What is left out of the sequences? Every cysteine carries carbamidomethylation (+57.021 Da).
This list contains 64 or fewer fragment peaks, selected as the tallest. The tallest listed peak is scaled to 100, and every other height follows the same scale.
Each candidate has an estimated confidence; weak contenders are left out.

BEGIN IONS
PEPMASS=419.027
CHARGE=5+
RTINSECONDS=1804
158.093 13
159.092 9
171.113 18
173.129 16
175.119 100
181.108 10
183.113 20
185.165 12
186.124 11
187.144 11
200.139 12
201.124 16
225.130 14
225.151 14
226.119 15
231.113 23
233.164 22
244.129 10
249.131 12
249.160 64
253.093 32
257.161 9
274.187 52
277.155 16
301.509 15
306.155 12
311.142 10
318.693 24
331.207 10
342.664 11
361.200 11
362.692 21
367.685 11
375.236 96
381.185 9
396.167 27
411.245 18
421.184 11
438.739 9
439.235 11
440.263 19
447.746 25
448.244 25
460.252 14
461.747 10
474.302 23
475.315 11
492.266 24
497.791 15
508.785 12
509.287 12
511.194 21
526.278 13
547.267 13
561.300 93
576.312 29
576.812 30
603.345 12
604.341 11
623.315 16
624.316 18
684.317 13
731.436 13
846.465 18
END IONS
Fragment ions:
175.12 → y1 +R
274.19 → y2 +V
375.24 → y3 +T
474.30 → y4 +V
603.35 → y5 +E
731.44 → y6 +K
846.47 → y7 +D
492.27 → y8^2 +H
576.31 → y10^2 +PA
623.32 → b11^2
158.09 → y1-NH3
257.16 → y2-NH3
396.17 → b3-H2O
511.19 → b4-H2O
461.75 → b8-H2O^2
306.16 → PAH internal
381.19 → HDK internal
421.18 → PAHD internal
576.81 → y10^2 M+1
Match: EFHDKLGLPAHDKEVTVR - confident
Formula: C93H147N27O28 | Theoretical neutral mass: 2090.0909 Da | Intensity explained: 39% | Backbone bonds with an ion: 9 of 17 | Observed mass: 2090.099 Da | Order not fixed by the main ion series: E1-L8, P9-A10

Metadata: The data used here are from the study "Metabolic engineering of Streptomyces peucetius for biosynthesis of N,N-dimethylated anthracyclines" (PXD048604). The material is from Streptomyces peucetius subsp. caesius. Digested with trypsin. The spectra come from Q Exactive HF, and fragmentation was by HCD.